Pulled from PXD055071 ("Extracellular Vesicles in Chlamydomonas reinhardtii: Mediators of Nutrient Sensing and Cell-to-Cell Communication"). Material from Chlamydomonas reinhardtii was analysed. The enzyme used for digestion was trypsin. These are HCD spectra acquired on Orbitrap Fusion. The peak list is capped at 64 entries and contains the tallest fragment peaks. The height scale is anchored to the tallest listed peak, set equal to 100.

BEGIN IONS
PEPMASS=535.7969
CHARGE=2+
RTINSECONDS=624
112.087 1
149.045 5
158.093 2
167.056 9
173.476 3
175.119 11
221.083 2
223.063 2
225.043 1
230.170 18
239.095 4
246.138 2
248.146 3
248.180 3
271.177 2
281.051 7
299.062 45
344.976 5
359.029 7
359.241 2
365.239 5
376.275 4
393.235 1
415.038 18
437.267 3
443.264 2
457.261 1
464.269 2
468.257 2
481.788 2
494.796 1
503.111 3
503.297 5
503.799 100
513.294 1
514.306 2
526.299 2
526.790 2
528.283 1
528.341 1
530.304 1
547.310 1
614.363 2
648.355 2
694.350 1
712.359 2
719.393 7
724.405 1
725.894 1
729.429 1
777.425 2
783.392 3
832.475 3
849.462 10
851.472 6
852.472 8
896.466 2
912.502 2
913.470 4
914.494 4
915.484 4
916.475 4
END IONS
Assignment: [TMT6plex]-YAM[Oxidation]TAIR (70%)
Ion assignments: 112.087 [R-NH3 immonium], 158.093 [y1-NH3], 175.119 [y1], 230.170 [whole tag], 271.177 [y2-NH3], 359.241 [y3], 365.239 [a1], 393.235 [b1], 443.264 [y4-NH3], 464.269 [b2], 503.799 [precursor-CH4SO++], 526.790 [precursor-H2O++], 547.310 [b3-CH4SO], 614.363 [y6-CH4SO], 648.355 [b4-CH4SO], 694.350 [b4-H2O], 712.359 [b4], 719.393 [b5-CH4SO], 783.392 [b5], 832.475 [b6-CH4SO], 896.466 [b6]